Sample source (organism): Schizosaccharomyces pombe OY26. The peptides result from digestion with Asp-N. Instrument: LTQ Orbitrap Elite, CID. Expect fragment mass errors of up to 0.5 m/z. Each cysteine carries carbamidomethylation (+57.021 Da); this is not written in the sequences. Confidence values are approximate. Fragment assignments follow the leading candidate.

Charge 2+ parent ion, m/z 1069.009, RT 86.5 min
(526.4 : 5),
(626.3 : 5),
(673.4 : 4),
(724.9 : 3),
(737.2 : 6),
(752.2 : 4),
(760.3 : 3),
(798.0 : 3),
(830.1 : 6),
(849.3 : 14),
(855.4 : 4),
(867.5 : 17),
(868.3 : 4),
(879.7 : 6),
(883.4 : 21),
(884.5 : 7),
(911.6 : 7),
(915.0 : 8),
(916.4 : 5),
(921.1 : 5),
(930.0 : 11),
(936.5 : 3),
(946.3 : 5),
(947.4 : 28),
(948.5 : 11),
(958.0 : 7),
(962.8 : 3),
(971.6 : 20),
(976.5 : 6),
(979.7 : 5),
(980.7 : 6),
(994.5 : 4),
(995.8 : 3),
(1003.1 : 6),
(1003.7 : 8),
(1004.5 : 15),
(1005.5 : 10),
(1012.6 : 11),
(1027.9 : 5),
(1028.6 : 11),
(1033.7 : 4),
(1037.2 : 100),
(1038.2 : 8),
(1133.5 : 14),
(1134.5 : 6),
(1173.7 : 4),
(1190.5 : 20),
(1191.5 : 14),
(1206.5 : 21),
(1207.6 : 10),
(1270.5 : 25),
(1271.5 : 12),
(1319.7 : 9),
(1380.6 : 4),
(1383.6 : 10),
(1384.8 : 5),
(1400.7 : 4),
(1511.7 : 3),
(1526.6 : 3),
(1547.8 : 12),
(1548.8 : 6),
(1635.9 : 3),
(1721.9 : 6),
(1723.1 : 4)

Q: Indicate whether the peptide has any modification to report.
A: Yes, the peptide bears oxidation on M17.

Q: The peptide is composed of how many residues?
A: Peptide length = 18 residues.

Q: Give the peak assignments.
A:
* 626.3 = b5
* 830.1 = y14++
* 849.3 = b7-H2O
* 867.5 = b7
* 868.3 = b7 13C
* 911.6 = y15++
* 930.0 = b16++
* 947.4 = y8
* 948.5 = y8 13C
* 976.5 = a8
* 1003.7 = b17++
* 1004.5 = b8
* 1005.5 = b8 13C
* 1133.5 = y10
* 1134.5 = y10 13C
* 1190.5 = b10
* 1191.5 = b10 13C
* 1270.5 = y11
* 1271.5 = y11 13C
* 1383.6 = y12
* 1400.7 = b12
* 1511.7 = y13
* 1547.8 = b13
* 1548.8 = b13 13C
* 1721.9 = b15

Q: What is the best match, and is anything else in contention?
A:
1) DEAYFKIHGEPLFSSHM(ox)L	0.99

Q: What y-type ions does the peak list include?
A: y8, y10, y11, y12, y13, y14 and y15.

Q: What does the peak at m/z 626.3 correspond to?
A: The ion observed at m/z 626.3 is b5. It represents the first 5 residues (DEAYF), charge 1+.

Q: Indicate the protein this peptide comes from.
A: Fructose-bisphosphate aldolase (fba1, P36580), residues 125 to 142.